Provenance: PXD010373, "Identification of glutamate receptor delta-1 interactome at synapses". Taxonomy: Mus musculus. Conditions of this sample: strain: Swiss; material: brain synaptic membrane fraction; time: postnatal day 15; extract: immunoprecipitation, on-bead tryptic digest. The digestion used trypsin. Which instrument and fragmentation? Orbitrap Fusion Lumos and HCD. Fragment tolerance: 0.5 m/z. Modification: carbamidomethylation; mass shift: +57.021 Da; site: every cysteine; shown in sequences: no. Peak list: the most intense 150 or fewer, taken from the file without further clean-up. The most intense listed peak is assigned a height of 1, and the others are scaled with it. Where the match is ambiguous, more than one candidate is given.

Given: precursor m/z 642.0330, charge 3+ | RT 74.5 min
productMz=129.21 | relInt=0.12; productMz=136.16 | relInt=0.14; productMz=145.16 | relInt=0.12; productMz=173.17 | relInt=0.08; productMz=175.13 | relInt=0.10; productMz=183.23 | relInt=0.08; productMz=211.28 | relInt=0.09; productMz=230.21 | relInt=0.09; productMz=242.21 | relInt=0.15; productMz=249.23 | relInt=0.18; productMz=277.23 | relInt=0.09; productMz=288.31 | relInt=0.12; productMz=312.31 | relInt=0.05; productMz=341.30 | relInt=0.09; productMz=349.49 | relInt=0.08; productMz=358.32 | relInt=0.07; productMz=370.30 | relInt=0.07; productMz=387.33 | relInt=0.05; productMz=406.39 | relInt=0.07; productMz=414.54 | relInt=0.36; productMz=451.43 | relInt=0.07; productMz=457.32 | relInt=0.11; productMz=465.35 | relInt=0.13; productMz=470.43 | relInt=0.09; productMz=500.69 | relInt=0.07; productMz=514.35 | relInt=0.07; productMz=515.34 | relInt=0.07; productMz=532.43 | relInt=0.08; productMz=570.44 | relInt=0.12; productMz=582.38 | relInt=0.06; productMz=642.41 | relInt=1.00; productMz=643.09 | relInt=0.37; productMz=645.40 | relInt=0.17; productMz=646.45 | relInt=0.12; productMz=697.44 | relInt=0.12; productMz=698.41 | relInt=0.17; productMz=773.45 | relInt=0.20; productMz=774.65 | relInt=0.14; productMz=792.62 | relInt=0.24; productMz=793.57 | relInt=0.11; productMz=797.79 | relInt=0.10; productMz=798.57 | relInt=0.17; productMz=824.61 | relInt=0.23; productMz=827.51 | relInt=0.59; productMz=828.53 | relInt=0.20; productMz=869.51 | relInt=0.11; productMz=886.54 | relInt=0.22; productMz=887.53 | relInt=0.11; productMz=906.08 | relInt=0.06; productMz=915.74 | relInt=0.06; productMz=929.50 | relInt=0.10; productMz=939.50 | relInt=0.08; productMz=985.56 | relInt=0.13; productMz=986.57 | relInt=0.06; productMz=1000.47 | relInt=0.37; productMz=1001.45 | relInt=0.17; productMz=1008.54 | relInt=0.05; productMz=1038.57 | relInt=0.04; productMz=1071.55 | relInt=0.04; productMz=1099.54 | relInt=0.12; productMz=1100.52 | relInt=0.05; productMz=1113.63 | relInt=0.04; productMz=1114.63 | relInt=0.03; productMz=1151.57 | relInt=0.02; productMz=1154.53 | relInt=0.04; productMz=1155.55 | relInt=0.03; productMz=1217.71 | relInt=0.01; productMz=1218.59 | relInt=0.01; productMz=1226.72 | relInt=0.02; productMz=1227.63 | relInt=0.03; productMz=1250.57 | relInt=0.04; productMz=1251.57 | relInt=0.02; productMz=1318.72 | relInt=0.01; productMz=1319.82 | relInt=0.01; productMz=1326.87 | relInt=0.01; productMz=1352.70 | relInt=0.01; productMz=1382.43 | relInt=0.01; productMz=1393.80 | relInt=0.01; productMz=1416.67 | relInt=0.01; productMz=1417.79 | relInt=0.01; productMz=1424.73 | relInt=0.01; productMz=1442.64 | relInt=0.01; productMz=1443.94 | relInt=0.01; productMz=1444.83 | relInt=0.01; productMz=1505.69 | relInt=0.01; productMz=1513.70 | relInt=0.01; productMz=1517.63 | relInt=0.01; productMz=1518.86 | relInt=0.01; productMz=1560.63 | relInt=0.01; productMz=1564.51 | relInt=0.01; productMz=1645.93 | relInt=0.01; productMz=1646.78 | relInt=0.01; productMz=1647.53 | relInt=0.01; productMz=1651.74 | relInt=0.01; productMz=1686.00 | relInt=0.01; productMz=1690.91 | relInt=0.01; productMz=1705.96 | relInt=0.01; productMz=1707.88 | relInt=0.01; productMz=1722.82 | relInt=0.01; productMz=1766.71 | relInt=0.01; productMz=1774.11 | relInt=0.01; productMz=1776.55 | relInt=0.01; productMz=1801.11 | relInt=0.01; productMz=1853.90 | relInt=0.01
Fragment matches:
532.43  y4
645.40  y5 +L
773.45  y6 +Q
886.54  y7 +L
985.56  y8 +V
1113.63  y9 +Q
1226.72  y10 +L
230.21  b2 +TQ
358.32  b3 +Q
457.32  b4 +V
570.44  b5 +L
698.41  b6 +Q
406.39  b7^2 +L
939.50  b8 +Q
470.43  b8^2
1038.57  b9 +V
1151.57  b10 +L
129.21  y1-H2O
514.35  y4-H2O
869.51  y7-NH3
887.53  y7+i
986.57  y8+i
1114.63  y9+i
Peptide: TQQVLQLQVLQLQQEK
Chance of being right: 99%
Chemical formula: C84H146N24O27
Intensity explained: 25%
Bond coverage: 11 of 15
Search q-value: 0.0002
Protein: Leucine zipper putative tumor suppressor 1 (Lzts1, P60853)
Species: Mus musculus
Neutral mass: 1923.077 Da